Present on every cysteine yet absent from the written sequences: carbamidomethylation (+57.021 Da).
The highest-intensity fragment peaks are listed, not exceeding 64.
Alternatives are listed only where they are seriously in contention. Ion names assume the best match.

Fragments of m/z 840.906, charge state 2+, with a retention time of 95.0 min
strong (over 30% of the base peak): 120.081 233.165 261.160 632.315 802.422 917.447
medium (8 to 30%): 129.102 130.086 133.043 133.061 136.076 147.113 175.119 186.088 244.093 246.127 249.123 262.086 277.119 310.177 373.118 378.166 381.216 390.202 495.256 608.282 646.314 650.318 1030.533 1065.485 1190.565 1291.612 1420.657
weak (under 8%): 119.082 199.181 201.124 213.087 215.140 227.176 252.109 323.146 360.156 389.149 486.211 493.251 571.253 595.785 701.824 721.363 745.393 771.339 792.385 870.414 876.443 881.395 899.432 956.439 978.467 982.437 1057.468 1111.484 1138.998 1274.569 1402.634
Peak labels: 233.165 = a2; 261.160 = b2; 120.081 = imm(F); 917.447 = y8; 802.422 = y7; 632.315 = y5; 136.076 = imm(Y); 147.113 = y1; 1291.612 = y11; 277.119 = internal-FE; 1030.533 = y9; 1190.565 = y10; 495.256 = y4; 129.102 = y1-H2O; 1420.657 = y12; 262.086 = internal-TC; 390.202 = b3; 249.123 = internal-FE-CO; 310.177 = y2; 130.086 = y1-NH3; 646.314 = y11^2+; 186.088 = internal-NA; 381.216 = y3; 378.166 = internal-FET; 133.043 = imm(C(cam)); 1402.634 = y12-H2O; 486.211 = internal-HNAY; 252.109 = internal-HN; 323.146 = internal-HNA; 701.824 = y12-H2O^2+; 595.785 = y10^2+; 360.156 = internal-FET-H2O; 389.149 = internal-CID; 899.432 = y8-H2O; 745.393 = y6
Likeliest peptide: IFETCIDGLHNAYK (99%)
Molecular formula: C75H113N19O23S | Calculated monoisotopic mass: 1679.7977 Da | Explained intensity: 77% | Bond coverage: 12 of 13 | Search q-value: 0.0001 | Protein: DUF19 domain-containing protein (CELE_F54F7.3, Q20790) | Species: Caenorhabditis elegans

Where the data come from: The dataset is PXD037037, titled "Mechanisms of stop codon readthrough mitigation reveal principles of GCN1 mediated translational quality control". Species listed for the study: Caenorhabditis elegans and Homo sapiens. The sample was digested using trypsin. For these measurements the instrument was Q Exactive HF and fragmentation was done by HCD.